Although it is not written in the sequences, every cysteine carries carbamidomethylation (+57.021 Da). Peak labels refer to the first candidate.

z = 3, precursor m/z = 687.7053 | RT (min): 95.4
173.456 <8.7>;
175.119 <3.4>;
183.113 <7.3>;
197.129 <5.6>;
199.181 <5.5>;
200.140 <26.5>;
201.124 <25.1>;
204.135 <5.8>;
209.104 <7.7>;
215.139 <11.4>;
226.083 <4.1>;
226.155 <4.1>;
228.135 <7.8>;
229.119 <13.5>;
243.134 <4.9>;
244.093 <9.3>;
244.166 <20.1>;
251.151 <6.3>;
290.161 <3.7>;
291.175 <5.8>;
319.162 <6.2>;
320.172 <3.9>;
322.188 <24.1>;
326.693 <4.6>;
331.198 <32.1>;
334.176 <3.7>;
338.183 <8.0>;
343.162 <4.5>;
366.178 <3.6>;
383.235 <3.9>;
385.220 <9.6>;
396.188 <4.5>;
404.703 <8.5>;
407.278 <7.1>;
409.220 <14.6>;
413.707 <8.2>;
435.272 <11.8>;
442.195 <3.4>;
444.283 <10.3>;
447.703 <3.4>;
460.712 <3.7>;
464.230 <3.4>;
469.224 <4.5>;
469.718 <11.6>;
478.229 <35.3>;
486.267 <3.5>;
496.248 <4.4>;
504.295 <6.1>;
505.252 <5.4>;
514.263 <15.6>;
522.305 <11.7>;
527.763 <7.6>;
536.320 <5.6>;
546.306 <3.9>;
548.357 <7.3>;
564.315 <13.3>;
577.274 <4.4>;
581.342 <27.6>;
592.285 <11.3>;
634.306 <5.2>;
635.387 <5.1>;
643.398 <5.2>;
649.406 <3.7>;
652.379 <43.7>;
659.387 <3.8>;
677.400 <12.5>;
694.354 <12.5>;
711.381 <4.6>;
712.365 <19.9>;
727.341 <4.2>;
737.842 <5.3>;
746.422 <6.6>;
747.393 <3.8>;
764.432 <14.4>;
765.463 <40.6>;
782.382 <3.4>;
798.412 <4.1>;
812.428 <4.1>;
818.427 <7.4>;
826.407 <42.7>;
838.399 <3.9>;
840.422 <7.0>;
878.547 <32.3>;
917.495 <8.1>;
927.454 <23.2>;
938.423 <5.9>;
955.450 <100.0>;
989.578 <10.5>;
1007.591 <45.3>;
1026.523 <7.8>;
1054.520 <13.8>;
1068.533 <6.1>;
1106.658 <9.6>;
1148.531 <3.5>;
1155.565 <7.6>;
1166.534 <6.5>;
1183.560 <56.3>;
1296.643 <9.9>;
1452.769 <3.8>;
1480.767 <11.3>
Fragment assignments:
244.166 → y2
331.198 → y3
444.283 → y4
581.342 → y5
291.175 → y5^2+
652.379 → y6
326.693 → y6^2+
765.463 → y7
383.235 → y7^2+
878.547 → y8
1007.591 → y9
504.295 → y9^2+
1106.658 → y10
229.119 → b2
385.220 → b3
514.263 → b4
712.365 → b6
826.407 → b7
413.707 → b7^2+
955.450 → b8
478.229 → b8^2+
1054.520 → b9
527.763 → b9^2+
1183.560 → b10
592.285 → b10^2+
1296.643 → b11
1480.767 → b13
226.155 → y2-18
564.315 → y5-17
989.578 → y9-18
496.248 → b4-18
694.354 → b6-18
404.703 → b7-18^2+
938.423 → b8-17
469.224 → b8-18^2+
469.718 → b8-17^2+
1166.534 → b10-17
201.124 → a2
486.267 → a4
798.412 → a7
927.454 → a8
1026.523 → a9
1155.565 → a10
1452.769 → a13
209.104 → AH internal
215.139 → EI-28 internal
226.083 → NE-18 internal
243.134 → EI internal
244.093 → NE internal
251.151 → HI internal
320.172 → HIS-18 internal
322.188 → LAH internal
338.183 → HIS internal
343.162 → NEV internal
409.220 → AHIS internal
435.272 → ILAH internal
442.195 → EPTN internal
Match: DLREPTNEVEILAHISPK (99%)
Modifications: none
Calculated mass: 2060.0902 Da
Error: +1.9 ppm
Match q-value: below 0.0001
Species: Fusobacterium nucleatum
Precursor neutral mass: 2060.094 Da
Order not fixed by the main ion series: D1-L2, P5-T6, P17-K18

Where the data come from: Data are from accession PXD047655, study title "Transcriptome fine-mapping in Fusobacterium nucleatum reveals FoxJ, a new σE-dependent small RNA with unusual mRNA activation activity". The sample was obtained from Fusobacterium nucleatum subsp. nucleatum ATCC 23726. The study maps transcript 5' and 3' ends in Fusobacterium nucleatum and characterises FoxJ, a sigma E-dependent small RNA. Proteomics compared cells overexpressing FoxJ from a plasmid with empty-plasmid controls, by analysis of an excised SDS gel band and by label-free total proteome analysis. Recorded for this sample: strain: ATCC 23726; material: cells; genome: NZ_CP028109.1. Digested with trypsin. Fragmentation: HCD; instrument: Orbitrap Fusion.